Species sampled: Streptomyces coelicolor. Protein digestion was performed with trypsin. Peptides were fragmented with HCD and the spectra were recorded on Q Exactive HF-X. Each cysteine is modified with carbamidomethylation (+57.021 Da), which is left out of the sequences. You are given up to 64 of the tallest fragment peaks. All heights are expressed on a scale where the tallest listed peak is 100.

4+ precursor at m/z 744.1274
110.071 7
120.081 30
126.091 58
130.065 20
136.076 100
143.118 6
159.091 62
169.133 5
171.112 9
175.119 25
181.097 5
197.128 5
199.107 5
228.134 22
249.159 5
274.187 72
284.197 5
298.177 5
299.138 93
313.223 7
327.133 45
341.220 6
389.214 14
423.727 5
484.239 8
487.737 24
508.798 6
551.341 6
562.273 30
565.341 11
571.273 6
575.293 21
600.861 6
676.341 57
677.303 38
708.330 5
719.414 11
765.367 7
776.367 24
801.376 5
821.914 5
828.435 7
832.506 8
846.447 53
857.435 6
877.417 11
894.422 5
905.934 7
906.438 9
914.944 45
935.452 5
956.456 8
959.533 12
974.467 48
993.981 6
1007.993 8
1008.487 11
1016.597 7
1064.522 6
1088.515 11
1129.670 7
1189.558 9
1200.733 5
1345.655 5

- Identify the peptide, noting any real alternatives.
  1) GGLLNEDVHSVHSPSLADWLK[Acetyl]TWDVR (very high)

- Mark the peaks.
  {"H immonium": 110.07, "K(ac)-NH3 immonium": 126.09, "K(ac) immonium": 143.12, "W immonium": 159.09, "y1": 175.12, "b3": 228.13, "y2": 274.19, "GLL internal": 284.20, "PSL internal": 298.18, "a4": 313.22, "b4": 341.22, "y3": 389.21, "y6^2": 423.73, "PSLAD internal": 484.24, "y4": 575.29, "y5": 676.34, "b15^2": 765.37, "b16^2": 821.91, "y6-H2O": 828.44, "y6": 846.45, "b17^2": 857.44, "b18-H2O^2": 905.93, "b18-NH3^2": 906.44, "b18^2": 914.94, "b9": 935.45, "y7": 959.53, "b19^2": 1007.99, "b19^2 isotope": 1008.49, "b20^2": 1064.52, "b13": 1345.66}